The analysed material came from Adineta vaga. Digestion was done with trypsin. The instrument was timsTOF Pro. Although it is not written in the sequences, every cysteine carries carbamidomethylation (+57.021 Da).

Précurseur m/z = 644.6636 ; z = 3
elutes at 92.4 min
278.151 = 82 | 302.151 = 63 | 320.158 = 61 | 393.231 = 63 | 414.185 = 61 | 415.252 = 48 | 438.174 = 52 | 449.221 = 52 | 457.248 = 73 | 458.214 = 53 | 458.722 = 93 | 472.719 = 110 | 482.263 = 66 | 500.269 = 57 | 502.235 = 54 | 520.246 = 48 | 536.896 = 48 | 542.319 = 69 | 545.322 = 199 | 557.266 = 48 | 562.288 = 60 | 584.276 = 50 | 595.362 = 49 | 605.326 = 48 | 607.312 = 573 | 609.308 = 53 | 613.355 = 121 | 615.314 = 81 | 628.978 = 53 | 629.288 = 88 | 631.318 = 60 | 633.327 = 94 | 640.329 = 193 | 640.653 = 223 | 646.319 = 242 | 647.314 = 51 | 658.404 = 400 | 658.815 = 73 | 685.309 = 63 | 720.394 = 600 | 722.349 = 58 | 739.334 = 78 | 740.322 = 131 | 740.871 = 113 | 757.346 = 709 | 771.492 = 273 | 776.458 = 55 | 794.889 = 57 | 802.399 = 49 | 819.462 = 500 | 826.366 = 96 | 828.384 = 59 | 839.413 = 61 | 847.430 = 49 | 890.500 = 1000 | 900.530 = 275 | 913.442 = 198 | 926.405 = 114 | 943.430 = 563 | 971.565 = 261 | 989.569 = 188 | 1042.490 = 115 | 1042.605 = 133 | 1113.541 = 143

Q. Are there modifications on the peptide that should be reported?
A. No modification to report.

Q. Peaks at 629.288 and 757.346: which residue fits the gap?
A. That is a gap of 128.058, so it matches glutamine (Q) (residue mass 128.059).

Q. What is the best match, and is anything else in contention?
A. KDNVGDQWVAVISEIMK
Confidence in the match: 90%
Not ruled out: none found

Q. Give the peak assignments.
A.
278.151,y2
557.266,b10^2+
607.312,y5
629.288,b6
720.394,y6
739.334,b7-H2O
740.322,b7-NH3
757.346,b7
819.462,y7
890.500,y8
926.405,b8-NH3
943.430,b8
971.565,y9-H2O
989.569,y9
1042.490,b9
1113.541,b10

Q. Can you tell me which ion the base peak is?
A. That peak, m/z 890.500, is y8: the last 8 residues (AVISEIMK), charge 1+.

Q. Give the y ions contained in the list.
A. y2, y5, y6, y7, y8 and y9.

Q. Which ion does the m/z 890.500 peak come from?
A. m/z 890.500 is identified as y8, representing the last 8 residues (AVISEIMK), charge 1+.

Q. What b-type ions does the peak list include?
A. b6, b7, b8, b9 and b10.